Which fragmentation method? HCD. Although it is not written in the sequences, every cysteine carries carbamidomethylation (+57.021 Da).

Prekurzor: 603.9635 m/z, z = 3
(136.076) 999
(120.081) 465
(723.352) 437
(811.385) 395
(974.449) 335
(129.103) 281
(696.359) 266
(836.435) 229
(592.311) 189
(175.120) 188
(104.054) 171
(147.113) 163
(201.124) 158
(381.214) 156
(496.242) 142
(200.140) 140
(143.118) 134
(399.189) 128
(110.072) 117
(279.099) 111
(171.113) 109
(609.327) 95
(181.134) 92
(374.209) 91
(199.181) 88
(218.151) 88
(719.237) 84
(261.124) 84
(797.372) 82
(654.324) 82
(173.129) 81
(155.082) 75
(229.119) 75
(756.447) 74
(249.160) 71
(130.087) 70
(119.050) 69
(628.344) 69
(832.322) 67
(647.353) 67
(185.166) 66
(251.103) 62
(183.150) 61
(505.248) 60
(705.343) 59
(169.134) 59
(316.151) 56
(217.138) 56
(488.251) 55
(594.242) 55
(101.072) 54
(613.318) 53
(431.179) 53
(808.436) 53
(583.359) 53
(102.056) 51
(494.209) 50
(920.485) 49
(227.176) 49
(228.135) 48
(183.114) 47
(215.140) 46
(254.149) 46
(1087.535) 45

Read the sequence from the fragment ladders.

The uncharged mass of the precursor at m/z 603.9635 (3+) is 1808.869 Da.

y series (read from the C-terminus; start 19.018, water plus a proton):
y1 147.113: +128.095 = K
y2 218.151: +71.038 = A
y3 381.214: +163.063 = Y
y4 496.242: +115.028 = D
y5 609.327: +113.085 = L/I
y6 696.359: +87.032 = S
y7 811.385: +115.026 = D
y8 974.449: +163.064 = Y
y9 1087.535: +113.086 = L/I
From the last y ion up to MH+: 722.34 = a stretch of undetermined residues

b series, read from the N-terminus, starting from a proton (1.007):
b? 592.311: +591.304 = a stretch of undetermined residues
b? 723.352: +131.041 = M
b? 836.435: +113.083 = L/I

What the steps support is [gap 591.304]MLYDSLDYAK; they leave the rest open. Read L as L or I.

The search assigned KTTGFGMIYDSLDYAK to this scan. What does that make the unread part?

591.304: KTTGFG, 591.302 by calculation
Its calculated mass is 1808.865 Da, and the precursor gives 1808.869.

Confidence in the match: secure
Labelled peaks: 136.076 -> immonium Y, 120.081 -> immonium F, 723.352 -> b7, 811.385 -> y7, 974.449 -> y8, 129.103 -> y1-H2O, 696.359 -> y6, 836.435 -> b8, 592.311 -> b6, 104.054 -> immonium M, 147.113 -> y1, 201.124 -> y2-NH3, 381.214 -> y3, 496.242 -> y4, 200.140 -> y2-H2O, 279.099 -> internal YD, 609.327 -> y5, 218.151 -> y2, 229.119 -> internal LD, 130.087 -> y1-NH3, 251.103 -> internal YD-CO, 705.343 -> b7-H2O, 316.151 -> internal DSL, 431.179 -> internal DSLD, 808.436 -> a8, 1087.535 -> y9